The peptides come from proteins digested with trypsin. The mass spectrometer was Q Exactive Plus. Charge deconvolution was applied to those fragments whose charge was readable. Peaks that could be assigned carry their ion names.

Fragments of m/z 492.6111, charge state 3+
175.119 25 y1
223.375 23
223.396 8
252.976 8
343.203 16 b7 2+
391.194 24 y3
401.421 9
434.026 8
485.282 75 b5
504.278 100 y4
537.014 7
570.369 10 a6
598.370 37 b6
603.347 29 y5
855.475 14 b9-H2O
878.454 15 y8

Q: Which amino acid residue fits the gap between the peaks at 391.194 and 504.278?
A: For a gap of 113.084, the match is leucine or isoleucine (L/I), with residue mass 113.084.

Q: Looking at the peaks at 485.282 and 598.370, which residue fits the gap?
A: The residue matching the gap of 113.088 is leucine or isoleucine (L/I), residue mass 113.084.

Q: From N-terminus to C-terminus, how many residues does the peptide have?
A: Its length is 14 residues.

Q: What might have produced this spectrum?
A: RALSGISSTVLSER (99%)

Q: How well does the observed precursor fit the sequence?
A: The calculated value is m/z 492.6107, and the resulting error is +0.8 ppm.